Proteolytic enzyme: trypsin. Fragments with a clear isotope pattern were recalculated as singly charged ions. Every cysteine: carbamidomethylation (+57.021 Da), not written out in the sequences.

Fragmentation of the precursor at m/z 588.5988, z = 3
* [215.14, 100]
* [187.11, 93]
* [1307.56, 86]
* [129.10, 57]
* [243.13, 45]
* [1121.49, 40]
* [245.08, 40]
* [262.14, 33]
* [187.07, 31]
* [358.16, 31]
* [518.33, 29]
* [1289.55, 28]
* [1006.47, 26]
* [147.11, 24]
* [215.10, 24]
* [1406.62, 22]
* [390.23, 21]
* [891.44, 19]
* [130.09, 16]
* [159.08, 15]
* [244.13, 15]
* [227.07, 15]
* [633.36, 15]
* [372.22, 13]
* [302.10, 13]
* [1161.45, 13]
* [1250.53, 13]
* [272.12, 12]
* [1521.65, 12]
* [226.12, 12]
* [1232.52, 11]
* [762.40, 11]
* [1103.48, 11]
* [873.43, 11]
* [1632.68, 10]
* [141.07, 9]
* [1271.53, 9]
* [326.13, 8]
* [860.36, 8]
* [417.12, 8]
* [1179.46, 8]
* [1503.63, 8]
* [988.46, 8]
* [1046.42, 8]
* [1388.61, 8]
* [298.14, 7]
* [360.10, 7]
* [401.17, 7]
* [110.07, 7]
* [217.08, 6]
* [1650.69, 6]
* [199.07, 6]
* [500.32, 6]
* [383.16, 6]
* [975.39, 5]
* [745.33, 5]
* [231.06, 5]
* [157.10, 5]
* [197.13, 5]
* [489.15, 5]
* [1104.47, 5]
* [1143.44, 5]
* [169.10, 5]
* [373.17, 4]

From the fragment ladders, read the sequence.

The precursor ion (m/z 588.5988, charge 3+) has a neutral mass of 1762.775 Da.

The y series is read from the C-terminus and starts from water plus a proton (19.018):
y1 147.11: +128.09 = K
y2 262.14: +115.03 = D
y3 390.23: +128.09 = K
y4 518.33: +128.10 = K
y5 633.36: +115.03 = D
y6 762.40: +129.04 = E
y7 891.44: +129.04 = E
y8 1006.47: +115.03 = D
y9 1121.49: +115.02 = D
y10 1250.53: +129.04 = E
y11 1307.56: +57.03 = G
y12 1406.62: +99.06 = V
y13 1521.65: +115.03 = D
y14 1650.69: +129.04 = E
Delta (MH+ - last y): 113.09 = L/I

The b ladder begins at 1.007 (a proton) and is read from the N-terminus:
b2 243.13: +242.12 = possibly E + L/I, or K + N
b3 358.16: +115.03 = D

Peptide matched to the spectrum: IEDVGEDDEEDKKDK, computed mass 1762.774 Da. The ladders do not distinguish L from I.

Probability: 0.99
Identified fragments:
y_1-H2O+: 129.10
y_1-NH3+: 130.09
y_1+: 147.11
int VG: 157.10
int GE-CO: 159.08
int GE: 187.07
y_3-NH3++: 187.11
int DV: 215.10
a_2+: 215.14
int ED-CO: 217.08
int ED-H2O: 227.07
int DD: 231.06
b_2+: 243.13
y_2-H2O+: 244.13
int ED: 245.08
y_2+: 262.14
int DVG: 272.12
int GED: 302.10
b_3+: 358.16
int EDD: 360.10
y_3-H2O+: 372.22
int EDK: 373.17
y_3+: 390.23
int EDVG: 401.17
int GEDD: 417.12
int EDDE: 489.15
y_4-H2O+: 500.32
y_4+: 518.33
y_5+: 633.36
y_6+: 762.40
y_7-H2O+: 873.43
y_7+: 891.44
y_8-H2O+: 988.46
y_8+: 1006.47
y_9-H2O+: 1103.48
y_9-NH3+: 1104.47
y_9+: 1121.49
y_10-H2O+: 1232.52
y_10+: 1250.53
y_11-H2O+: 1289.55
y_11+: 1307.56
y_12-H2O+: 1388.61
y_12+: 1406.62
y_13-H2O+: 1503.63
y_13+: 1521.65
y_14-H2O+: 1632.68
y_14+: 1650.69